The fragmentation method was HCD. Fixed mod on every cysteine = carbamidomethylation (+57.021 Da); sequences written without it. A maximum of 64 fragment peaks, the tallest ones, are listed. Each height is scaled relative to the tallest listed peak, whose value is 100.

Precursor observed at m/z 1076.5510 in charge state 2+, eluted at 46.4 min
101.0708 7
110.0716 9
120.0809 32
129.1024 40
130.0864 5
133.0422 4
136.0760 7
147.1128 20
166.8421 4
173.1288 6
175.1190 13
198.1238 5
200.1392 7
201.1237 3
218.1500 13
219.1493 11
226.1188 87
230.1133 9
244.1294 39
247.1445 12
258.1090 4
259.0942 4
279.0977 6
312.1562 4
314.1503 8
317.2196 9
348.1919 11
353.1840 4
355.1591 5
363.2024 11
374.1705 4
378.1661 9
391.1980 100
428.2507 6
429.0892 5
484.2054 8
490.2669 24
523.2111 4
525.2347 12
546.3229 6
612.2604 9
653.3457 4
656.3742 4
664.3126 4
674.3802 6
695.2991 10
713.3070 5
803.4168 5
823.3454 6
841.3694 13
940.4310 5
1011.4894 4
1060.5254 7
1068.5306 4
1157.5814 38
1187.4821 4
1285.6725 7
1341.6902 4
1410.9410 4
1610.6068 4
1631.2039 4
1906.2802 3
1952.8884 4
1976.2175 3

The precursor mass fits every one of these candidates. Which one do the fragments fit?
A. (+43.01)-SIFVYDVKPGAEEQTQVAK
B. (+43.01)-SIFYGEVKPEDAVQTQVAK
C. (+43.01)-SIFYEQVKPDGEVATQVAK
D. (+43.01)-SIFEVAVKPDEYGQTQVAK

A, that is, (+43.01)-SIFVYDVKPGAEEQTQVAK.

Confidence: confident
Assignments: [(101.0708, "Imm-Q"), (120.0809, "Imm-F"), (129.1024, "y1-H2O"), (130.0864, "y1-NH3"), (136.0760, "Imm-Y"), (147.1128, "y1"), (200.1392, "y2-H2O"), (201.1237, "y2-NH3"), (218.1500, "y2"), (219.1493, "internal FV-CO"), (226.1188, "b2-H2O"), (230.1133, "internal QT"), (244.1294, "b2"), (247.1445, "internal FV"), (258.1090, "internal EQ"), (259.0942, "internal EE"), (279.0977, "internal YD"), (317.2196, "y3"), (355.1591, "internal PGAE"), (363.2024, "a3"), (378.1661, "internal VYD"), (391.1980, "b3"), (428.2507, "y4-NH3"), (484.2054, "internal PGAEE"), (490.2669, "b4"), (525.2347, "internal FVYD"), (546.3229, "y5"), (612.2604, "internal PGAEEQ"), (656.3742, "y6-H2O"), (674.3802, "y6"), (803.4168, "y7"), (1060.5254, "y10"), (1157.5814, "y11"), (1285.6725, "y12")]